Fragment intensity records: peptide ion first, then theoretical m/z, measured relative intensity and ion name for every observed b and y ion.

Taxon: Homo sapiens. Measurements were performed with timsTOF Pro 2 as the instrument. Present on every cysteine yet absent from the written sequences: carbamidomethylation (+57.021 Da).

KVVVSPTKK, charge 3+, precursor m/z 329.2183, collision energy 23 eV
```text
	275.2078; 100 y2
	376.2554; 16 y3
	473.3082; 35 y4
	513.3395; 67 b5
	560.3402; 22 y5
```

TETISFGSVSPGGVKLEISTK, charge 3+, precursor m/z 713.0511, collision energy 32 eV
```text
	231.0975; 99 b2
	332.1452; 89 b3
	335.1925; 26 y3
	445.2293; 21 b4
	448.2766; 27 y4
	516.3084; 59 y10^2
	532.2613; 77 b5
	564.8348; 76 y11^2
	577.3192; 63 y5
	608.3508; 79 y12^2
	679.3297; 12 b6
	701.4010; 59 y14^2
	729.9117; 86 y15^2
	736.3512; 84 b7
	803.4460; 61 y16^2
	846.9620; 65 y17^2
	903.5040; 48 y18^2
	954.0278; 55 y19^2
	1018.5491; 100 y20^2
	1031.6095; 38 y10
	1128.6624; 25 y11
	1215.6943; 46 y12
	1447.7427; 11 b15
	1458.8163; 13 y15
```

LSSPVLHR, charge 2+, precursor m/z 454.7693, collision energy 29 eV
```text
	312.1779; 86 y2
	385.2082; 16 b4
	425.2619; 40 y3
	524.3303; 100 y4
	621.3831; 52 y5
	708.4152; 43 y6
	795.4471; 49 y7
```